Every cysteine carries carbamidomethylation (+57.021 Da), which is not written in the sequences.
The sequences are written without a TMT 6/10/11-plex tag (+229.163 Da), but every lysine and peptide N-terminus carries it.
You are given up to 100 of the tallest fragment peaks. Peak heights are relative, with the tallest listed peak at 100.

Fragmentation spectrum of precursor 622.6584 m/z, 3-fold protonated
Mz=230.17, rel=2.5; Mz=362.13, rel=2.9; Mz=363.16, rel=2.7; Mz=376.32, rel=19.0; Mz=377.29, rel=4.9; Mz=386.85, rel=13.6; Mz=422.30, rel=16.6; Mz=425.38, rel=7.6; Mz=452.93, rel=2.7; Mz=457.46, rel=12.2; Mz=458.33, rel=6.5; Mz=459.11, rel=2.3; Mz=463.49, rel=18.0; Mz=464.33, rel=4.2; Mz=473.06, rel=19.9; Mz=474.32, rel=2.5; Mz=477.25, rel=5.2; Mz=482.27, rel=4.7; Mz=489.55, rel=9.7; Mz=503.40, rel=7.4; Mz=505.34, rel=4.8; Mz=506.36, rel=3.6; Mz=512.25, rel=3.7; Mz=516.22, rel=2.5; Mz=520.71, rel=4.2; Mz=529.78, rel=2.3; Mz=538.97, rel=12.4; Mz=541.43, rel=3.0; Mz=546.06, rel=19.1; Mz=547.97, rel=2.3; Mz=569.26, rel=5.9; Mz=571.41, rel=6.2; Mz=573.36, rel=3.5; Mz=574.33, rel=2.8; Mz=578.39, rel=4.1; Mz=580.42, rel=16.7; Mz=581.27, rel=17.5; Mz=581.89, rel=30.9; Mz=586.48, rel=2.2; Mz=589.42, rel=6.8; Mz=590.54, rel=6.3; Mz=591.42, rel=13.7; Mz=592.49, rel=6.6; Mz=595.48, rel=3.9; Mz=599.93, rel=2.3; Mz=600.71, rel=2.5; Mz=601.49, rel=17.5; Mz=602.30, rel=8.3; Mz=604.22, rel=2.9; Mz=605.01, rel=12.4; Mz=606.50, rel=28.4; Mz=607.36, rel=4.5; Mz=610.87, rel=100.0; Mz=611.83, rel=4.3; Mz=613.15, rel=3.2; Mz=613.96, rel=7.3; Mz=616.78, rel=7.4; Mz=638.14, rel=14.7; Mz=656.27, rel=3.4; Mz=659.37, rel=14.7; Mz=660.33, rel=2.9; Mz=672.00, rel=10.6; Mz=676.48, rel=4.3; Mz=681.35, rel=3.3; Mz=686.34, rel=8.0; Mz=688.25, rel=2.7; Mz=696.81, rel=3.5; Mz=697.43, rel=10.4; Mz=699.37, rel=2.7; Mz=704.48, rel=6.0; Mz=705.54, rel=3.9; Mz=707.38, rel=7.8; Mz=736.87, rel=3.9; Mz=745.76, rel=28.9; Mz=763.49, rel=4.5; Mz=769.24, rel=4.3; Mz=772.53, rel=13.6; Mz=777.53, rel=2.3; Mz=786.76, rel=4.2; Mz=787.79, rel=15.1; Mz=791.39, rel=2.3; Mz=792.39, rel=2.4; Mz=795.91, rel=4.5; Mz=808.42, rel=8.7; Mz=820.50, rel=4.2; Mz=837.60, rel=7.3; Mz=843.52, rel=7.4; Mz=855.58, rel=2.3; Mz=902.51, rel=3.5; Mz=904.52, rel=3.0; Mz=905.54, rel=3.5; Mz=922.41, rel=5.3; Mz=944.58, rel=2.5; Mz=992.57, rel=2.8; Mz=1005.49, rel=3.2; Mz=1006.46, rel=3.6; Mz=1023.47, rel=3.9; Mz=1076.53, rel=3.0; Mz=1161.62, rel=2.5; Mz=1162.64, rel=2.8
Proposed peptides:
  GMGALIATNTTENSTR (firm)
Chemical formula: C73[13C]4H133N22[15N]O28S
Monoisotopic mass: 1864.9516 Da
Precursor error: +1.0 ppm
Intensity explained: 25%
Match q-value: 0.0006
Species: Homo sapiens
Neutral mass: 1864.953 Da
Stretches of unproven order: G1-L5, N13-R16
Peak assignments: y4 477.25, y5 606.50, y6 707.38, y7 808.42, y8 922.41, y9 1023.47, y9^2+ 512.25, b5 659.37, b6 772.53, b6^2+ 386.85, b7 843.52, b7^2+ 422.30, b8 944.58, b8^2+ 473.06, b10^2+ 580.42, y7-NH3 791.39, y10-H2O^2+ 538.97, b12-H2O^2+ 686.34, y5 M+1 607.36, b5 M+1 660.33

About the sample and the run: The sample is from Homo sapiens. Conditions of this sample: run type: fraction series; strain: Jurkat; material: cells; health: T-cell acute lymphoblastic leukemia cell line; time: 4 hours; tmt channels: vehicle (DMSO) x3, ALV1 1 µM, ALV2 1 µM; fraction: 7. The sample was digested using trypsin. Note that the data were acquired on Orbitrap Fusion Lumos with CID fragmentation. Expect fragment mass errors of up to 0.5 m/z.